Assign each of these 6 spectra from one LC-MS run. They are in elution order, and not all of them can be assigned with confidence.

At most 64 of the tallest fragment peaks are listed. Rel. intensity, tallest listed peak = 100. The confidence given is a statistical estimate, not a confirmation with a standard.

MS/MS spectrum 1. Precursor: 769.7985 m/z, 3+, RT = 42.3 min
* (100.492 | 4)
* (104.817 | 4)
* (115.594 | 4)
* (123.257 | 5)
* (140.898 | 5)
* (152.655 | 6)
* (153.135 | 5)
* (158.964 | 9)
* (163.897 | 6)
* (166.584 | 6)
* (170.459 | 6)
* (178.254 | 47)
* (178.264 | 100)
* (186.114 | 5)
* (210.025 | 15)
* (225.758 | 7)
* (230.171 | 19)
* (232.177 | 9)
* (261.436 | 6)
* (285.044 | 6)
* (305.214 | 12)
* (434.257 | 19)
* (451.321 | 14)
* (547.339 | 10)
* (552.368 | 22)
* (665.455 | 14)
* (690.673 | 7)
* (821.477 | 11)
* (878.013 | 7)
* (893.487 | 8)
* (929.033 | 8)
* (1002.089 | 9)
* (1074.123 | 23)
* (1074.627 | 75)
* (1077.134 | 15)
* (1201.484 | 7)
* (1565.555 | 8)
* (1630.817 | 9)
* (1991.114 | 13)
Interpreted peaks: 451.321: y1 +K[TMTpro], 552.368: y2 +T, 665.455: y3 +I, 434.257: b1 +[TMTpro]-E, 547.339: b2 +L, 893.487: b6, 821.477: b10^2+, 878.013: b11^2+ +I, 305.214: tag ion
Top candidate: [TMTpro]-ELSATSSTQK[TMTpro]ITK[TMTpro] selected as M+1
P(correct): 99%
Not ruled out: none
PTMs: a TMTpro tag on the N-terminus, a TMTpro tag on K10 and a TMTpro tag on K13; Neutral mass: 2306.374 Da (M+1 peak); Residues the ladder does not order: S3-S6, S7-K10

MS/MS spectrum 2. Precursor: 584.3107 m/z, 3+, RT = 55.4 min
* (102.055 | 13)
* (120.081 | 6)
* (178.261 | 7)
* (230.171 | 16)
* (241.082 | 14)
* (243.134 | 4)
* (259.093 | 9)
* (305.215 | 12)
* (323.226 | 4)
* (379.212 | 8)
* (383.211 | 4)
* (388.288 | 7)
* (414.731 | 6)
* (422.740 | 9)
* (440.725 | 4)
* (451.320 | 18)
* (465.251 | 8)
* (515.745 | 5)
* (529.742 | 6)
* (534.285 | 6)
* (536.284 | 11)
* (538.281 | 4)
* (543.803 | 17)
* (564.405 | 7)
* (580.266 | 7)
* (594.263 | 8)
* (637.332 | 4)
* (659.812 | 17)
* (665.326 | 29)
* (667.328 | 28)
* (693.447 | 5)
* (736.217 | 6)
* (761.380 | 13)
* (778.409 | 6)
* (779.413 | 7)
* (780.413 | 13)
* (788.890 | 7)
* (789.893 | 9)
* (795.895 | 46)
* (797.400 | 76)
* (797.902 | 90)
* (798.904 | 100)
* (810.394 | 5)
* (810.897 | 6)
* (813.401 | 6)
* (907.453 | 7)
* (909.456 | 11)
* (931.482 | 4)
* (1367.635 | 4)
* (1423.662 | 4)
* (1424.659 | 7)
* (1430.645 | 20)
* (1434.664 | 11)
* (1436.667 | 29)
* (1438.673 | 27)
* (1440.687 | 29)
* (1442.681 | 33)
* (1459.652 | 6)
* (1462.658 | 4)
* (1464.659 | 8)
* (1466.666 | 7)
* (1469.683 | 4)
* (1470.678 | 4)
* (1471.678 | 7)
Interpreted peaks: 451.320: y1 +K[TMTpro], 564.405: y2 +L, 693.447: y3 +E, 422.740: y4^2+ +E[Cation:Na], 543.803: y6^2+ +LE, 465.251: b1 +[TMTpro]-C[Carbamidomethyl], 536.284: b2 +A, 665.326: b3 +E, 778.409: b4 +L, 907.453: b5 +E, 637.332: a3, 102.055: imm(E), 305.215: tag ion
Top candidate: [TMTpro]-C[Carbamidomethyl]AELEEELK[TMTpro] + a sodium ion in place of a proton (+21.982 Da) (site open)
P(correct): 40%
Not ruled out: another sequence or form, probability 60%
Neutral mass: 1749.910 Da

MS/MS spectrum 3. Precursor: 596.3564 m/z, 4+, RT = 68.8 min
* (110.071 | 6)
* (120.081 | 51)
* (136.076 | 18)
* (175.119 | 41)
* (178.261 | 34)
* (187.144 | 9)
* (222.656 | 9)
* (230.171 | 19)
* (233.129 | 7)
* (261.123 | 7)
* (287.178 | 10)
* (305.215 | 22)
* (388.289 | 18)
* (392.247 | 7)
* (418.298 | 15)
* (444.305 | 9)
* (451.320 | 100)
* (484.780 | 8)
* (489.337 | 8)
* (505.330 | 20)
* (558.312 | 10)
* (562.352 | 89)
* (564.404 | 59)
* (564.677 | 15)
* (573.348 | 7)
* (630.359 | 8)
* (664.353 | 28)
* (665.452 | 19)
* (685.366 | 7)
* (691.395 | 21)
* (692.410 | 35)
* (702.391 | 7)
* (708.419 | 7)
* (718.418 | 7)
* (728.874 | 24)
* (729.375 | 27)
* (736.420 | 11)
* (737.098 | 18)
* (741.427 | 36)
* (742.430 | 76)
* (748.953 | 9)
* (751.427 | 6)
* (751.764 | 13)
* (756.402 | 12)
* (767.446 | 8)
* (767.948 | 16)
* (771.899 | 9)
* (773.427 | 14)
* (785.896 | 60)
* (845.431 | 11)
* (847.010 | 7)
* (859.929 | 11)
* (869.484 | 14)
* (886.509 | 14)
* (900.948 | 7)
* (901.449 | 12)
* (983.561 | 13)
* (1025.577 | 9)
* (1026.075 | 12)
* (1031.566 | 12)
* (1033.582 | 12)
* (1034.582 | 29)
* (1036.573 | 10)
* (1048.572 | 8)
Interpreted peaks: 175.119: y1 +R, 444.305: y3 +LR, 222.656: y3^2+, 573.348: y4 +E, 287.178: y4^2+, 702.391: y5 +E, 773.427: y6 +A, 886.509: y7 +L, 630.359: y10^2+ +PYI, 564.677: y11^3+ +K[TMTpro], 418.298: b1 +[TMTpro]-L, 489.337: b2 +A, 691.395: b4 +SD, 562.352: b5^2+ +K[TMTpro], 692.410: b7^2+ +PY, 748.953: b8^2+ +I, 685.366: y5-NH3, 756.402: y6-NH3, 869.484: y7-NH3, 136.076: imm(Y), 305.215: tag ion
Top candidate: [TMTpro]-LASDK[TMTpro]PYILAEELRR
P(correct): 99%
Not ruled out: none
PTMs: a TMTpro tag on the N-terminus and a TMTpro tag on K5; Mass error: +1.6 ppm; Neutral mass: 2381.396 Da; Peptide ends: one end was not made by the enzyme; Residues the ladder does not order: S3-D4, P6-Y7, L13-R14

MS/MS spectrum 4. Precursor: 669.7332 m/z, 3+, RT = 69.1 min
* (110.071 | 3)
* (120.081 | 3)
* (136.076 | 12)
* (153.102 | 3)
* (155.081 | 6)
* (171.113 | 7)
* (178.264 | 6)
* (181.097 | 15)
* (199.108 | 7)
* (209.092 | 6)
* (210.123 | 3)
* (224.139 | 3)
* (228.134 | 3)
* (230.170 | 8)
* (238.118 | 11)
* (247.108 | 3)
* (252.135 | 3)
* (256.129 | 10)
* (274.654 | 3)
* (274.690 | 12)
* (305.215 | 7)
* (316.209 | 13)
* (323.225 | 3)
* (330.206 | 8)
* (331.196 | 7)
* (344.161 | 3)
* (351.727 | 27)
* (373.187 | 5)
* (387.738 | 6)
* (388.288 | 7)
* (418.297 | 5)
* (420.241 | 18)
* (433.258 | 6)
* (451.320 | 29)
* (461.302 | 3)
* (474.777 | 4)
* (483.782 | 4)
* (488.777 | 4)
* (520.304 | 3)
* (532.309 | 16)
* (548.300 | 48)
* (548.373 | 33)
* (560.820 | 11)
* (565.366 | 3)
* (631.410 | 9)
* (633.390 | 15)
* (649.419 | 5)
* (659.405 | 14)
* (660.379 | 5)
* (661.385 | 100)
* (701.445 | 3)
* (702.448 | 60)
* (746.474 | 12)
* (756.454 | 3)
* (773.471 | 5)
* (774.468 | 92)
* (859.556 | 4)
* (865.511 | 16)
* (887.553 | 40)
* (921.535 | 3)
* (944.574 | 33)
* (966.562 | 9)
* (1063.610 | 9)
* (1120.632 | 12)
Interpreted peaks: 451.320: y1 +K[TMTpro], 548.373: y2 +P, 274.690: y2^2+, 631.410: y3 +T[Dehydrated], 316.209: y3^2+, 702.448: y4 +A, 351.727: y4^2+, 865.511: y5 +Y, 433.258: y5^2+, 966.562: y6 +T, 483.782: y6^2+, 1063.610: y7 +P, 532.309: y7^2+, 1120.632: y8 +G, 560.820: y8^2+, 420.241: b1 +[TMTpro]-D, 548.300: b2 +Q, 661.385: b3 +L, 774.468: b4 +L, 887.553: b5 +L, 944.574: b6 +G, 474.777: y6-H2O^2+, 756.454: b4-H2O, 520.304: a2, 633.390: a3, 746.474: a4, 859.556: a5, 153.102: internal-T[Dehydrated]P-CO, 155.081: internal-GP, 171.113: internal-LG, 181.097: internal-T[Dehydrated]P, 199.108: internal-PT, 238.118: internal-GPT-H2O, 252.135: internal-AT[Dehydrated]P, 256.129: internal-GPT, 136.076: imm(Y), 305.215: tag ion
Top candidate: [TMTpro]-DQLLLGPTYAT[Dehydrated]PK[TMTpro]
P(correct): 85%
Not ruled out: another sequence or form, probability 15%
PTMs: a TMTpro tag on the N-terminus, dehydration on T11 and a TMTpro tag on K13; Mass error: +4.0 ppm; Neutral mass: 2006.178 Da; Residues the ladder does not order: none

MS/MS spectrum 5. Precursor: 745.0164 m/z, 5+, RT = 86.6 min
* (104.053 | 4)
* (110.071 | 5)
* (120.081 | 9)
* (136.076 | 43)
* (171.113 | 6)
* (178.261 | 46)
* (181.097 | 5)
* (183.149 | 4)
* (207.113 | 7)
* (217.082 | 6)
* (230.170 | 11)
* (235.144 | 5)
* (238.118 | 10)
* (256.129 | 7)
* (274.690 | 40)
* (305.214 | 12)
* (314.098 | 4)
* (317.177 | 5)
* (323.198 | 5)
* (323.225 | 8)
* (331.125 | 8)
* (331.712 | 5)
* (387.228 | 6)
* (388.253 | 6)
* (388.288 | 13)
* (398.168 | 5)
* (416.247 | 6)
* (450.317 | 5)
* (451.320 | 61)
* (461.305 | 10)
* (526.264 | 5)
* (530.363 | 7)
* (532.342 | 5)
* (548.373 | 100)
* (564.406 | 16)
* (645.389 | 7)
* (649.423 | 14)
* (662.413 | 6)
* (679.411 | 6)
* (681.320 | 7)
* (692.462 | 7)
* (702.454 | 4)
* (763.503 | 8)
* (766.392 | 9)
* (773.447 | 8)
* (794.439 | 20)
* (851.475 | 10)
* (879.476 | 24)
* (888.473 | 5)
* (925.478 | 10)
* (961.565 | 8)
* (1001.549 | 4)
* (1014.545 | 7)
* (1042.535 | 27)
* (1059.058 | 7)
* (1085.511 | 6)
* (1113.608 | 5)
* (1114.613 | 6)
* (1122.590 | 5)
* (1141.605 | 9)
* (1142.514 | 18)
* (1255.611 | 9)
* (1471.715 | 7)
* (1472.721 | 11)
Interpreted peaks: 451.320: y1 +K[TMTpro], 548.373: y2 +P, 274.690: y2^2+, 649.423: y3 +T, 766.392: b6, 879.476: b7 +I, 1042.535: b8 +Y, 1141.605: b9 +V, 1471.715: b12 +SQD, 1122.590: b16^2+, 530.363: y2-H2O, 702.454: y4-H2O, 207.113: a2, 851.475: a7, 1014.545: a8, 1113.608: a9, 171.113: internal-LG, 238.118: internal-GPT-H2O, 256.129: internal-GPT, 331.125: internal-SQD, 645.389: internal-DPK[TMTpro], 773.447: internal-QDPK[TMTpro], 120.081: imm(F), 136.076: imm(Y), 305.214: tag ion, 1114.613: a9 isotope, 1472.721: b12 isotope
Top candidate: AYLRDFIYVSQDPK[TMTpro]DQLLLGPTYATPK[TMTpro]
P(correct): 90%
Not ruled out: none
PTMs: a TMTpro tag on K14 and a TMTpro tag on K27; Mass error: +0.9 ppm; Neutral mass: 3720.046 Da; Residues the ladder does not order: A1-F6, S10-D12, P13-Q16, L17-A24

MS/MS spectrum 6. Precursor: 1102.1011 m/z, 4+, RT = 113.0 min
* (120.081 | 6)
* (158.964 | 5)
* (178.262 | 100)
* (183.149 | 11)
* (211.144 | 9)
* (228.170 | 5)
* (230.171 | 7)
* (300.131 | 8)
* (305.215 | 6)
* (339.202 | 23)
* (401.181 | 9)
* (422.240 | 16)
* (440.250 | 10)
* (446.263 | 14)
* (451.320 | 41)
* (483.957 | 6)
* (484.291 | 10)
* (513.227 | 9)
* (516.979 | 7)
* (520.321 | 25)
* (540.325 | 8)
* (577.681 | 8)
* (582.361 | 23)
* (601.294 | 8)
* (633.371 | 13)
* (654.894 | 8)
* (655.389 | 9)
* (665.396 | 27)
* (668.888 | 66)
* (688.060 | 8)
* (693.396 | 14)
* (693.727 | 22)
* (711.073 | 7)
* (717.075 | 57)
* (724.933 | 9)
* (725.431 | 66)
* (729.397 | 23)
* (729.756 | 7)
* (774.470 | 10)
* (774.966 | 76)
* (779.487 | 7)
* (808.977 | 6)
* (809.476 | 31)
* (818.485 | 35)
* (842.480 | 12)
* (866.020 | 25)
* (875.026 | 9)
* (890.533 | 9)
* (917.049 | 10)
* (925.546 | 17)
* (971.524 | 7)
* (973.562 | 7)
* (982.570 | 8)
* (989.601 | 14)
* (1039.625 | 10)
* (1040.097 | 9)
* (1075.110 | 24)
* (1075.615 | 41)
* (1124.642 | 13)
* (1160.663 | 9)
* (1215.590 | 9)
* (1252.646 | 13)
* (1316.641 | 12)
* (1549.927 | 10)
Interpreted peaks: 451.320: y1 +K[TMTpro], 582.361: y2 +M, 729.397: y3 +M[Oxidation], 842.480: y4 +I, 971.524: y5 +E, 1215.590: y7 +DE, 1316.641: y8 +T, 520.321: b4^2+, 633.371: b6^2+ +PE, 668.888: b7^2+ +A, 725.431: b8^2+ +L, 774.966: b9^2+ +V, 818.485: b10^2+ +S, 875.026: b11^2+ +L, 925.546: b12^2+ +T, 982.570: b13^2+ +N, 1075.110: b15^2+ +NA, 1124.642: b16^2+ +V, 665.396: y3-CH4SO, 1252.646: y8-CH4SO, 809.476: b10-H2O^2+, 866.020: b11-H2O^2+, 973.562: b13-H2O^2+, 183.149: internal-PL-CO, 211.144: internal-PL, 300.131: internal-NNA, 339.202: internal-PLQ, 401.181: internal-TNNA, 440.250: internal-PLQT, 120.081: imm(F), 305.215: tag ion, 1075.615: b15^2+ isotope
Top candidate: [TMTpro]-K[TMTpro]SSQPEALVSLTNNAVAFAPLQTLTDEEIM[Oxidation]MK[TMTpro]
P(correct): 95%
Not ruled out: none
PTMs: a TMTpro tag on the N-terminus, a TMTpro tag on K1, oxidation on M30 and a TMTpro tag on K32; Mass error: +0.2 ppm; Neutral mass: 4404.375 Da; Peptide ends: one end was not made by the enzyme; Residues the ladder does not order: K1-Q4, P5-E6, N14-A15, A17-L24, D26-E27

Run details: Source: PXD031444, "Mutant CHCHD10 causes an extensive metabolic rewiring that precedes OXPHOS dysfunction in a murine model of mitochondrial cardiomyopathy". The sample was obtained from Mus musculus. Recorded for this sample: material: heart. The digest was prepared with trypsin. Note that the data were acquired on Orbitrap Fusion Lumos with HCD fragmentation.